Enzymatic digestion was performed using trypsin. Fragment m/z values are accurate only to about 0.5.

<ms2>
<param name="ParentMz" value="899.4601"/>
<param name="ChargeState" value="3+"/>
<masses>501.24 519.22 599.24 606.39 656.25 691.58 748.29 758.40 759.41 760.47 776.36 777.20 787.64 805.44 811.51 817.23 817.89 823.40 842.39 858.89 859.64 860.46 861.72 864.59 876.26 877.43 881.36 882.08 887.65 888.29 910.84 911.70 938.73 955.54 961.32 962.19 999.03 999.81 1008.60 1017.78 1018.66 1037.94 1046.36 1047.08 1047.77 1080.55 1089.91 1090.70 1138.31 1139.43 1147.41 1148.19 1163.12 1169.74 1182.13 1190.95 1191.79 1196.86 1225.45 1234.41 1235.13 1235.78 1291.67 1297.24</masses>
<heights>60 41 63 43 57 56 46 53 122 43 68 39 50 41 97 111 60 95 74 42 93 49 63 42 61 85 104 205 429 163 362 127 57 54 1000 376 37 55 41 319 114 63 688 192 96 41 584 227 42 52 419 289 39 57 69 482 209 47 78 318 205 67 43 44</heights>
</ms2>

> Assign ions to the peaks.
- y11, 1196.86
- y13++, 691.58
- y17++, 910.84
- y18++, 961.32
- y19++, 1017.78
- y20++, 1046.36
- y21++, 1089.91
- y22++, 1147.41
- y23++, 1190.95
- y24++, 1234.41
- y24+++, 823.40
- b5, 519.22
- b6, 606.39
- b8, 776.36
- b9, 877.43
- b19++, 955.54
- b5-H2O, 501.24
- b8 isotope, 777.20

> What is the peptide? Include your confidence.
DNSSDSGLTPDLLANPAKLPDDSLIK (0.99)

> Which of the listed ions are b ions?
b5, b6, b8, b9 and b19.

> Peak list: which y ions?
y11, y13, y17, y18, y19, y20, y21, y22, y23 and y24.